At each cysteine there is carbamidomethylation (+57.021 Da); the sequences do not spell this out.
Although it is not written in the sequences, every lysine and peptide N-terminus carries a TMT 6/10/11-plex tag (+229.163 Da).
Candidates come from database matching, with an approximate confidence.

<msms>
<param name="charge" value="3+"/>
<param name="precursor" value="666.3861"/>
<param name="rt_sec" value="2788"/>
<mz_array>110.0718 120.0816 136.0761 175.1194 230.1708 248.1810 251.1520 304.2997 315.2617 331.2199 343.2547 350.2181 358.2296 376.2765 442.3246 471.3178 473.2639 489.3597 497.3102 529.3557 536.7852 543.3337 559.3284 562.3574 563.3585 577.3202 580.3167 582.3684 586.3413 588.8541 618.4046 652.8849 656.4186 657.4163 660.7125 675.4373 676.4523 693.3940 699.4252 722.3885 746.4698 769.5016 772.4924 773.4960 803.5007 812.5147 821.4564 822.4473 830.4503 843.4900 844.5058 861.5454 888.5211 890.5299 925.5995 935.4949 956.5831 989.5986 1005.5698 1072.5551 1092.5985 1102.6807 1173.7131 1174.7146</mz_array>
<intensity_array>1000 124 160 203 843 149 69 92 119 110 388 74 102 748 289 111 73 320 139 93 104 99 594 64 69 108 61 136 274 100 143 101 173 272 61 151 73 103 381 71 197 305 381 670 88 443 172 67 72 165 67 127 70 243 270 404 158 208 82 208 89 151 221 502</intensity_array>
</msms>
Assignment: DQLLLLHNQLLYER
Reliability: almost certain, 99%
Formula: C88[13C]4H150N23[15N]O25 | Monoisotopic mass: 1996.1309 Da | Precursor error: +2.8 ppm | Share of listed intensity explained: 36% | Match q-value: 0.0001 | Protein match: Hamartin (Tsc1, Q9Z136) | Residues: 693-706
Ions assigned: 175.12: y1; 580.32: y4; 693.39: y5; 821.46: y6; 935.49: y7; 1072.56: y8; 536.79: y8^2+; 473.26: b2; 586.34: b3; 699.43: b4; 812.51: b5; 925.60: b6; 588.85: b8^2+; 652.88: b9^2+; 660.71: p-17^3+; 110.07: imm(H); 136.08: imm(Y); 230.17: cleaved tag
Likely co-fragmented peptide: LVSQWIK/2 at m/z 666.43, with 376.28: y1; 442.32: b2; 489.36: y2; 529.36: b3; 657.42: b4; 803.50: y4; 890.53: y5; 956.58: b6; 989.60: y6

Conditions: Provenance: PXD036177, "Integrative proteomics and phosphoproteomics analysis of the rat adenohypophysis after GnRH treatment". The sample was obtained from Rattus norvegicus. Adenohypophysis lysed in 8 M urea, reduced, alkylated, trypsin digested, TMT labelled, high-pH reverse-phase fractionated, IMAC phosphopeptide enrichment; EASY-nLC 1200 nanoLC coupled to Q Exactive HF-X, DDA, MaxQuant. The sample: material: adenohypophysis; multiplexed conditions: negative control and GnRH (gonadorelin) treated. For digestion, trypsin was used. The fragmentation method was HCD.